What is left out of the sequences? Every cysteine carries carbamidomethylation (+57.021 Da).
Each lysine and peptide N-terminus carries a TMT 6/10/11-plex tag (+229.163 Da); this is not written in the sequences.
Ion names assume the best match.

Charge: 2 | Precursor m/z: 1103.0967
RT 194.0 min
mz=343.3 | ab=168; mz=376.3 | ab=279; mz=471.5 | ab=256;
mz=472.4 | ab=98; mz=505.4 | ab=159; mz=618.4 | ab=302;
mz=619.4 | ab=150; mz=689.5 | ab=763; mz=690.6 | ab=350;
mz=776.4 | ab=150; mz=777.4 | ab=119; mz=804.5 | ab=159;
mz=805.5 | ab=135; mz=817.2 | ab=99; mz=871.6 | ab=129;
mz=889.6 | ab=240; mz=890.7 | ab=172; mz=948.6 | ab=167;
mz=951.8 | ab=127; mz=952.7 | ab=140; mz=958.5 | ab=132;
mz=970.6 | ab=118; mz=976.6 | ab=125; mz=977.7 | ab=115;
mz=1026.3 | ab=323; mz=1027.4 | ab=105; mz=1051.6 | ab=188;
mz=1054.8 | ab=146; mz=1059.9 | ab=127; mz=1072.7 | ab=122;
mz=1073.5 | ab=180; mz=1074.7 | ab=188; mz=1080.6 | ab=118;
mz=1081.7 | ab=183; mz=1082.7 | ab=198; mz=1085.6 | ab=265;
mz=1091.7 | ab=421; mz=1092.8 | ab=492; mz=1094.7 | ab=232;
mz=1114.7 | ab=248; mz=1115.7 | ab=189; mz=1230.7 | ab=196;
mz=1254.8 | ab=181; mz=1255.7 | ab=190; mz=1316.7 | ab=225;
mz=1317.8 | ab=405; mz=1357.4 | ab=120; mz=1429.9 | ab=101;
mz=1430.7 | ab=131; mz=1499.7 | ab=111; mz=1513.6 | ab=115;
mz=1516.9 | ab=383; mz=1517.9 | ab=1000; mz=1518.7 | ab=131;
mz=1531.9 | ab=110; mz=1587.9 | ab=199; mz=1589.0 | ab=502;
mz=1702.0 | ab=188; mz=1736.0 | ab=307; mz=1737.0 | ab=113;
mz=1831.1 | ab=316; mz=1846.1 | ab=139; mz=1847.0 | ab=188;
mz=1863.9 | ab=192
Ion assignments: 343.3: b1 | 376.3: y1 | 471.5: b2 | 472.4: b2 13C | 505.4: y2 | 618.4: b3 or y3 | 689.5: y4 | 690.6: y4 13C | 776.4: b5 | 804.5: y5 | 871.6: b6-H2O | 889.6: b6 | 890.7: b6 13C | 948.6: a7 | 976.6: b7 | 1074.7: b8-NH3 | 1091.7: b8 | 1114.7: y7 | 1115.7: y7 13C | 1254.8: b9 | 1316.7: y9 | 1429.9: y10 | 1516.9: b11 | 1587.9: y12 or b12 | 1846.1: y14-NH3 | 1847.0: y14-NH3 13C
Candidate peptides: {"IQFGTLSDYFDALEK": "near certain, 99%"}
Modifications: only the fixed ones
Formula: C97[13C]8H159N19[15N]2O30
Precursor mass error: +0.8 ppm
Explained intensity: 43%
Species: Mus musculus

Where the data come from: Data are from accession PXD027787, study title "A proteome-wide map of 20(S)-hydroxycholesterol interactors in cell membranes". The sample material stems from Mus musculus. Experimental condition: strain: NIH3T3; material: cell lysate; extract: biotinylated 20(S)-hydroxycholesterol probe pulldown; method: TMT10plex labelling, real-time search. Proteolysis was carried out with trypsin. Fragmentation: CID. Low-resolution MS/MS; allow 0.5 m/z on fragment masses.